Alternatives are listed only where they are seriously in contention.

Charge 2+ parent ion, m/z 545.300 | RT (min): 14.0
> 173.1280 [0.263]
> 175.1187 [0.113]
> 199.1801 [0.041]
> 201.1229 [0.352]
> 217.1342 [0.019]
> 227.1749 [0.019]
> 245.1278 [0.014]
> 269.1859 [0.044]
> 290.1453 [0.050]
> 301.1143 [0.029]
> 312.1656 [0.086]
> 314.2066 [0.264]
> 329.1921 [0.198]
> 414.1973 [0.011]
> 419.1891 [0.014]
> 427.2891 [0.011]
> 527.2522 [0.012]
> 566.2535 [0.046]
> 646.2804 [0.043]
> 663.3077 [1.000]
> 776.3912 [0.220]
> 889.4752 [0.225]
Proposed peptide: SLLLPFEDR (0.99)
Elemental formula: C50H80N12O15; Theoretical neutral mass: 1088.5866 Da; Matched intensity: 88%; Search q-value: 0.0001; Order not shown by the fragments: S1-L2
Fragment assignments: a2 at 173.1280, y1 at 175.1187, int LL-CO at 199.1801, b2 at 201.1229, int PF-CO at 217.1342, int LL at 227.1749, int PF at 245.1278, y2 at 290.1453, b3 at 314.2066, y3 at 419.1891, b4 at 427.2891, y4 at 566.2535, y5-NH3 at 646.2804, y5 at 663.3077, y6 at 776.3912, y7 at 889.4752

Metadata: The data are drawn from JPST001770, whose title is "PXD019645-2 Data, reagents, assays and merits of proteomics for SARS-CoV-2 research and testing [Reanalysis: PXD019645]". The study provides deep-scale proteomes of cell lines used in SARS-CoV-2 research (Calu-3, Caco-2, ACE2-transfected A549 and Vero E6) and follows proteome changes in Vero E6 cells on viral infection. It also builds spectral libraries for DIA and PRM assays of SARS-CoV-2 proteins. Proteins were subjected to digestion with trypsin. The mass spectrometer used for acquisition was Orbitrap Fusion Lumos.